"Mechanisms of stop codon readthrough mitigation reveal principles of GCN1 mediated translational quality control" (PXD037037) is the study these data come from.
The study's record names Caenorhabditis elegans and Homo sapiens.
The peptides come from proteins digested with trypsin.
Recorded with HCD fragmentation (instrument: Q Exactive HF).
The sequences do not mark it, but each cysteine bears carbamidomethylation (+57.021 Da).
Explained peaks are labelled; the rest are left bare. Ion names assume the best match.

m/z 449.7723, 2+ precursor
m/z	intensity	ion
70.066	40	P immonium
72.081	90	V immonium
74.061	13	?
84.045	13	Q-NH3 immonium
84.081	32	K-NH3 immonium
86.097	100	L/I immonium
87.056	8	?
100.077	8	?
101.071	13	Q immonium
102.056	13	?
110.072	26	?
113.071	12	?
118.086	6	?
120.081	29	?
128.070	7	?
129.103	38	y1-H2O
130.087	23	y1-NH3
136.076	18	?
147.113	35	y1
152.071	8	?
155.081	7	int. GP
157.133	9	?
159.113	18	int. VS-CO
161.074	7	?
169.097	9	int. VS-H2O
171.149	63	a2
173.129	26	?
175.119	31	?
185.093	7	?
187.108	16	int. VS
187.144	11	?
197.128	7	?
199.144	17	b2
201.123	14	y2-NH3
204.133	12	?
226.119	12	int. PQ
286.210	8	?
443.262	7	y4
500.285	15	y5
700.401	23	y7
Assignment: VVSLGPQAK
Posterior probability: 98%
Could also be: none
Mods: none | Formula: C40H71N11O12 | Monoisotopic mass: 897.5284 Da | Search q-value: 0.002 | Source protein: Small ribosomal subunit protein uS11 (rps-14, P48150) | Position in protein: 15-23 | Residues the ladder does not order: S3-L4, P6-A8